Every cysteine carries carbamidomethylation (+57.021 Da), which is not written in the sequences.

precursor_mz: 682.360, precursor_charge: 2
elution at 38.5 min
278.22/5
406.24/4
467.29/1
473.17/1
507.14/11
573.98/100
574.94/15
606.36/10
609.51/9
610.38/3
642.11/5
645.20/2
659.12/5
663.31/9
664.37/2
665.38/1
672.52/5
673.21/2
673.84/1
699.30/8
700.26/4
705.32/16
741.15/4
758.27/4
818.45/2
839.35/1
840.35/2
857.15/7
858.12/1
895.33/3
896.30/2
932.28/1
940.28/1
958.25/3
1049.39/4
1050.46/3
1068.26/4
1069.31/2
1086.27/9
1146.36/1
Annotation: 278.22 is y2; 406.24 is y3; 507.14 is y4; 606.36 is y5; 705.32 is y6; 659.12 is b6; 758.27 is b7; 857.15 is b8; 958.25 is b9; 1086.27 is b10; 642.11 is b6-NH3; 741.15 is b7-NH3; 1068.26 is b10-H2O; 858.12 is b8+i
Shortlist:
1. AAECNIVVTQPR[Label:13C(6)] 0.99
Calculated monoisotopic mass: 1362.7021 Da; Explained intensity: 32%; Cleavages seen: 5 of 11; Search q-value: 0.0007; Source protein: ATP-dependent RNA helicase A (Dhx9, O70133); Order taken from the database: A1-I6, P11-R12

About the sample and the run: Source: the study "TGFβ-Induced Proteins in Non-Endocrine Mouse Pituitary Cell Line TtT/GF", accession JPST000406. Taxon: Mus musculus. Experimental condition: strain: TtT/GF; material: cultured cells; silac mix: vehicle (light) and SB431542 TGFβ receptor I inhibitor (heavy); fraction: fraction 14. Proteins were cut into peptides with trypsin. The spectra were recorded on LTQ Orbitrap. Fragment tolerance: 0.5 m/z.